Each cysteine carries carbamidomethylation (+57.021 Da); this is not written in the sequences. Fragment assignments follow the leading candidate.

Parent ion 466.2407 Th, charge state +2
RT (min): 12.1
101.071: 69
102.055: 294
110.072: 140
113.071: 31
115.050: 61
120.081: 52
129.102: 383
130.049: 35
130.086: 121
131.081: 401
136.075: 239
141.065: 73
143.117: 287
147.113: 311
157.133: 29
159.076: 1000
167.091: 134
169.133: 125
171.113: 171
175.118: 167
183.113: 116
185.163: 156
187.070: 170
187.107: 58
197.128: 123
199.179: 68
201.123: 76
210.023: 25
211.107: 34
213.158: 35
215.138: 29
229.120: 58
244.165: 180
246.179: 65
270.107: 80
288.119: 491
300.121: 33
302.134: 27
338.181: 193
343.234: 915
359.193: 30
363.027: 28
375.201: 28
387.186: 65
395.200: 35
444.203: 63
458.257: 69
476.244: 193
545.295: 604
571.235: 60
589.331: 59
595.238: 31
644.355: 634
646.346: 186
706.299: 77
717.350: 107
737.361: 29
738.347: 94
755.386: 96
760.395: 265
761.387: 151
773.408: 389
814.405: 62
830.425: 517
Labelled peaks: 159.076 [b2], 343.234 [y3], 644.355 [y6], 545.295 [y5], 830.425 [y8], 288.119 [b3], 131.081 [a2], 773.408 [y7], 129.102 [y1-H2O], 147.113 [y1], 102.055 [imm(E)], 187.070 [int(GE)], 169.133 [int(PV-CO)], 197.128 [int(PV)], 130.086 [y1-NH3], 755.386 [y7-H2O], 270.107 [b3-H2O], 201.123 [int(EV-CO)], 141.065 [b2-H2O], 458.257 [y4], 246.179 [y2], 387.186 [b4], 571.235 [b6-H2O], 187.107 [int(VS)], 229.120 [int(EV)], 211.107 [int(EV-H2O)], 300.121 [int(SDP)], 359.193 [a4], 302.134 [int(VSD)]
Proposed sequence: TGEVSDPVK (99%)
Modified residues: none
Chemical formula: C39H66N10O16
Monoisotopic mass: 930.4658 Da
Mass error: +1.1 ppm
Explained intensity: 67%
Organism: Bacillus subtilis
Observed mass: 930.467 Da
Order not shown by the fragments: none

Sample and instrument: Sample from Bacillus subtilis. The digestion used trypsin. Note that the instrument was Q Exactive.